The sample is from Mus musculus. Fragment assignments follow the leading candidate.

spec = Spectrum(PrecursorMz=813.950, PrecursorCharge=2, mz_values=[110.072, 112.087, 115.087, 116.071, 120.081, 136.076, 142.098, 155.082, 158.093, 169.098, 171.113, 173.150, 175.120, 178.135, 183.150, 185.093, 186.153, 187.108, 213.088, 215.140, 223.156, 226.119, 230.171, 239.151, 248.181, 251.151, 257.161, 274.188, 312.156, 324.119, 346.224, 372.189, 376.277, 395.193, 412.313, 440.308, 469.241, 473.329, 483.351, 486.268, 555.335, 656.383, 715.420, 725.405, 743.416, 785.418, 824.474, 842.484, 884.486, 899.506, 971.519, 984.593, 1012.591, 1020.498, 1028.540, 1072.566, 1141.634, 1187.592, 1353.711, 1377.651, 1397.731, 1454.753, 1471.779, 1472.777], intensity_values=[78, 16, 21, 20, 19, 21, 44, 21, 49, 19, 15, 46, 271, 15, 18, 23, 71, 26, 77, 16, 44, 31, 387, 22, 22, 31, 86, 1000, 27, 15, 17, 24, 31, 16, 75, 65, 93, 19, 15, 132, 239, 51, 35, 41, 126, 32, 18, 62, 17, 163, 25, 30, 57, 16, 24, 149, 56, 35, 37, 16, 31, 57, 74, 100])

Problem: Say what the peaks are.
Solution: immonium R-NH3 = 112.087, y1-NH3 = 158.093, internal SV-H2O = 169.098, internal GL = 171.113, y1 = 175.120, internal PD-CO = 185.093, internal SV = 187.108, internal PD = 213.088, tag ion = 230.171, y2-NH3 = 257.161, y2 = 274.188, internal PDV = 312.156, y3-NH3 = 372.189, a2 = 412.313, b2 = 440.308, y4-NH3 = 469.241, y4 = 486.268, b3 = 555.335, b4 = 656.383, a5 = 715.420, b5-H2O = 725.405, b5 = 743.416, y7 = 785.418, b6-H2O = 824.474, b6 = 842.484, y8 = 884.486, b7 = 899.506, y9 = 971.519, a8 = 984.593, b8 = 1012.591, y10 = 1072.566, b9 = 1141.634, y11 = 1187.592, b11 = 1353.711

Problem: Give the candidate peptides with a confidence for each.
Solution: {"(tmt)-PIN(deam)TSVGLEPDVR": "99%"}

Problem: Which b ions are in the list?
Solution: b2, b3, b4, b5, b6, b7, b8, b9 and b11.

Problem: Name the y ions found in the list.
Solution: y1, y2, y4, y7, y8, y9, y10 and y11.

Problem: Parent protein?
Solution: Nicastrin (Ncstn, P57716), residues 261 to 273.